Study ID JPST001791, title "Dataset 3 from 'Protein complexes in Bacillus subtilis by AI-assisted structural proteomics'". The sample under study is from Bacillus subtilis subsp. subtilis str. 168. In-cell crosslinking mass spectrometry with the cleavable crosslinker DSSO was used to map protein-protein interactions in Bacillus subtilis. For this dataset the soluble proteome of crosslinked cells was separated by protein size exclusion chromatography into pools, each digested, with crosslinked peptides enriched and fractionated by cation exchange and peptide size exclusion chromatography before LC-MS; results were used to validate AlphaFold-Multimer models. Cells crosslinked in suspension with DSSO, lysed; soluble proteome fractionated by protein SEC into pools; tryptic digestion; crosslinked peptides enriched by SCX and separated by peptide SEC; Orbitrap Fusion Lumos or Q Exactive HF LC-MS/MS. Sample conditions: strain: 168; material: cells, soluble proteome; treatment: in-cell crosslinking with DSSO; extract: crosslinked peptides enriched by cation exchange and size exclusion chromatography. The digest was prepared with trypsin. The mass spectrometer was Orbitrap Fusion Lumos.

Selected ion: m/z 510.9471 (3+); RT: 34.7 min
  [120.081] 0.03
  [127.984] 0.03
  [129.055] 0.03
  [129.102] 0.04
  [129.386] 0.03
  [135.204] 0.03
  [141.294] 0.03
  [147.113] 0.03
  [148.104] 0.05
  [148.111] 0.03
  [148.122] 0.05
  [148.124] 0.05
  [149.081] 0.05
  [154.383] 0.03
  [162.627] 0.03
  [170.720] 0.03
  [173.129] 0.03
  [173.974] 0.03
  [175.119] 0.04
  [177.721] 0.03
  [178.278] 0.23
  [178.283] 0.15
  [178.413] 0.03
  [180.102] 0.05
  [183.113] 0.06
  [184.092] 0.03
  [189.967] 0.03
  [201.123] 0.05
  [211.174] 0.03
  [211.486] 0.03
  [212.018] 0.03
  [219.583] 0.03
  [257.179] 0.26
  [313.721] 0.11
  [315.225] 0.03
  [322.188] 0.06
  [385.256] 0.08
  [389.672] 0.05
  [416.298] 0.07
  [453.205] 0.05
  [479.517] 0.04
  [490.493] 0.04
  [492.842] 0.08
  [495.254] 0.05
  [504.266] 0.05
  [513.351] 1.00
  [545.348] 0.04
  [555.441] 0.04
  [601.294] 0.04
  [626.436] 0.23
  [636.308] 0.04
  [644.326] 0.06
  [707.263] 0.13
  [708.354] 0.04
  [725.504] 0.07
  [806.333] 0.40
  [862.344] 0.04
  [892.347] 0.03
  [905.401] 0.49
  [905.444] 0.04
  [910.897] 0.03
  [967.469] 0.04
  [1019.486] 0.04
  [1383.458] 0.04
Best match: [Gln->pyro-Glu]-QVDEHDVVLPLRK
Reliability: 0.99
Also possible: none found
Monoisotopic mass: 1529.8202 Da | Source protein: Stage 0 sporulation protein YaaT (yaaT, P37541) | Position in protein: 50-62 | Taxon: Bacillus subtilis | Order not shown by the fragments: Q1-D6, L11-R12
Fragment annotation:
  [120.081] 0.03 ?
  [127.984] 0.03 ?
  [129.055] 0.03 ?
  [129.102] 0.04 y1-18
  [129.386] 0.03 ?
  [135.204] 0.03 ?
  [141.294] 0.03 ?
  [147.113] 0.03 y1
  [148.104] 0.05 ?
  [148.111] 0.03 ?
  [148.122] 0.05 ?
  [148.124] 0.05 ?
  [149.081] 0.05 ?
  [154.383] 0.03 ?
  [162.627] 0.03 ?
  [170.720] 0.03 ?
  [173.129] 0.03 ?
  [173.974] 0.03 ?
  [175.119] 0.04 ?
  [177.721] 0.03 ?
  [178.278] 0.23 ?
  [178.283] 0.15 ?
  [178.413] 0.03 ?
  [180.102] 0.05 ?
  [183.113] 0.06 a2
  [184.092] 0.03 ?
  [189.967] 0.03 ?
  [201.123] 0.05 ?
  [211.174] 0.03 ?
  [211.486] 0.03 ?
  [212.018] 0.03 ?
  [219.583] 0.03 ?
  [257.179] 0.26 y4^2
  [313.721] 0.11 y5^2
  [315.225] 0.03 ?
  [322.188] 0.06 ?
  [385.256] 0.08 ?
  [389.672] 0.05 ?
  [416.298] 0.07 y3
  [453.205] 0.05 b8^2
  [479.517] 0.04 ?
  [490.493] 0.04 ?
  [492.842] 0.08 ?
  [495.254] 0.05 ?
  [504.266] 0.05 ?
  [513.351] 1.00 y4
  [545.348] 0.04 ?
  [555.441] 0.04 ?
  [601.294] 0.04 ?
  [626.436] 0.23 y5
  [636.308] 0.04 ?
  [644.326] 0.06 ?
  [707.263] 0.13 b6
  [708.354] 0.04 ?
  [725.504] 0.07 y6
  [806.333] 0.40 b7
  [862.344] 0.04 ?
  [892.347] 0.03 ?
  [905.401] 0.49 b8
  [905.444] 0.04 ?
  [910.897] 0.03 ?
  [967.469] 0.04 ?
  [1019.486] 0.04 ?
  [1383.458] 0.04 ?